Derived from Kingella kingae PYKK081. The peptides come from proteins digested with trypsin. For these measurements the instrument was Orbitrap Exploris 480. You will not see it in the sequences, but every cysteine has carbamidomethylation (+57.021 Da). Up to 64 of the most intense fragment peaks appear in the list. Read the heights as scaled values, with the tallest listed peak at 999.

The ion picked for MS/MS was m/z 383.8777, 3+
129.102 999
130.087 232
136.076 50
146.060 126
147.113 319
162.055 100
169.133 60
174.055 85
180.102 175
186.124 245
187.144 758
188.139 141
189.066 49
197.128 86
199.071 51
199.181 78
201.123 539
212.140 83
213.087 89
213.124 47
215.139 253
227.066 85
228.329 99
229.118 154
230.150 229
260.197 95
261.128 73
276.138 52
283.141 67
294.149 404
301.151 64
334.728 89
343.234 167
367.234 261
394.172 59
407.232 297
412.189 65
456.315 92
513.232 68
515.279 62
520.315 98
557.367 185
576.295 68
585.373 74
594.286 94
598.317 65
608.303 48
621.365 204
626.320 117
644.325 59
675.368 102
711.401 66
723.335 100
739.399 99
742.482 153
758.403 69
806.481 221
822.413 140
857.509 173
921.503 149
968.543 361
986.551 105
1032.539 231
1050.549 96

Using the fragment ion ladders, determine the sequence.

The 3+ precursor at m/z 383.8777 corresponds to a neutral mass of 1148.611 Da.

In the y series, reading runs from the C-terminus and begins at water plus a proton (19.018):
y1 147.113: +128.095 = K
y2 294.149: +147.036 = M(+15.99)
y3 407.232: +113.083 = L/I
y4 520.315: +113.083 = L/I
y5 621.365: +101.050 = T
y7 806.481: +185.116 = a gap that fits G + K (order open)
y8 921.503: +115.022 = D
y9 1050.549: +129.046 = E
Spacing between the final y ion and MH+: 99.07 = V

That gives VED<185.116>TLLM(ox)K; these steps do not settle the rest. Read L as L or I.

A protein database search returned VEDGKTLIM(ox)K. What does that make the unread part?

185.116 = GK (calculated 185.116)
Calculated mass 1148.611 Da; observed 1148.611 Da.

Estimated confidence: firm, 99%
Labelled peaks: 129.102 is y1-H2O | 130.087 is y1-NH3 | 147.113 is y1 | 201.123 is a2 | 229.118 is b2 | 230.150 is y2-CH4SO | 276.138 is y2-H2O | 294.149 is y2 | 301.151 is int(DGK) | 343.234 is y3-CH4SO | 407.232 is y3 | 456.315 is y4-CH4SO | 520.315 is y4 | 557.367 is y5-CH4SO | 621.365 is y5 | 742.482 is y7-CH4SO | 806.481 is y7 | 857.509 is y8-CH4SO | 921.503 is y8 | 986.551 is y9-CH4SO | 1032.539 is y9-H2O | 1050.549 is y9